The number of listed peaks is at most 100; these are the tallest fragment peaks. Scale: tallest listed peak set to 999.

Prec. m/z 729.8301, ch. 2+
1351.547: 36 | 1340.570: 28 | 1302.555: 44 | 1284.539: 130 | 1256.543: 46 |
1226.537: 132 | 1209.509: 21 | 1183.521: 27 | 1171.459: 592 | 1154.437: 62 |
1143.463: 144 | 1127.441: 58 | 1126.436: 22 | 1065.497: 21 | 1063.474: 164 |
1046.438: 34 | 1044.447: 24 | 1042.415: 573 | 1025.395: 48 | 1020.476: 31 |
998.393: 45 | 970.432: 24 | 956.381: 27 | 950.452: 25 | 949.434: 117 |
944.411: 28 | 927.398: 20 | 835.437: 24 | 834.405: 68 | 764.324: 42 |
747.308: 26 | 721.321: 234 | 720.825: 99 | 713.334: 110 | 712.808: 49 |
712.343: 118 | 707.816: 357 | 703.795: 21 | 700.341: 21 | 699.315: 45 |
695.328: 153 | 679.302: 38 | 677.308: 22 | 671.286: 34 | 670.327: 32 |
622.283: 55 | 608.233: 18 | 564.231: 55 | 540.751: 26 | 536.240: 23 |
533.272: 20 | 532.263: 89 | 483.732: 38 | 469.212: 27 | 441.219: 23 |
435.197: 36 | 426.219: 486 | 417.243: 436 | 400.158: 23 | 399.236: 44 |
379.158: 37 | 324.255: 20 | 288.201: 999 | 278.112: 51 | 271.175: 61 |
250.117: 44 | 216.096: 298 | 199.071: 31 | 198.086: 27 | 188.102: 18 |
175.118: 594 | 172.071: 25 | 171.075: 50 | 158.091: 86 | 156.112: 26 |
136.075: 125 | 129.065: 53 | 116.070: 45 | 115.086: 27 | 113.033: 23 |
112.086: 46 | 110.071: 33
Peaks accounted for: 175.118 (y1 +R) | 288.201 (y2 +I) | 417.243 (y3 +E) | 532.263 (y4 +D) | 695.328 (y5 +Y) | 426.219 (y6++ +R) | 483.732 (y7++ +D) | 540.751 (y8++ +N) | 622.283 (y9++ +Y) | 679.302 (y10++ +N) | 216.096 (b2 +TN) | 379.158 (b3 +Y) | 608.233 (b5 +ND) | 764.324 (b6 +R) | 927.398 (b7 +Y) | 1042.415 (b8 +D) | 1171.459 (b9 +E) | 1284.539 (b10 +I) | 158.091 (y1-NH3) | 271.175 (y2-NH3) | 399.236 (y3-H2O) | 834.405 (y6-NH3) | 949.434 (y7-NH3) | 1063.474 (y8-NH3) | 1226.537 (y9-NH3) | 1340.570 (y10-NH3) | 198.086 (b2-H2O) | 199.071 (b2-NH3) | 747.308 (b6-NH3) | 1025.395 (b8-NH3) | 1154.437 (b9-NH3) | 188.102 (a2) | 1143.463 (a9) | 1256.543 (a10) | 720.825 (precursor-H2O++) | 721.321 (precursor-NH3++) | 250.117 (internal NY-CO) | 278.112 (internal NY) | 435.197 (internal DRY) | 112.086 (R-NH3 immonium) | 136.075 (Y immonium)
Interpretation: TNYNDRYDEIR (confidence 99%)
Molecular formula: C61H91N19O23; Precursor mass error: -5.4 ppm; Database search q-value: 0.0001; Protein: Large ribosomal subunit protein eL8 (RPL7A, P62424); Precursor neutral mass: 1457.646 Da

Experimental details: The specimen is from Homo sapiens. The sample: strain: A549; material: cell lysate immunoprecipitate; extract: anti-FLAG immunoprecipitation. Digestion: trypsin. Instrument: Orbitrap Exploris 480 (fragmentation by HCD).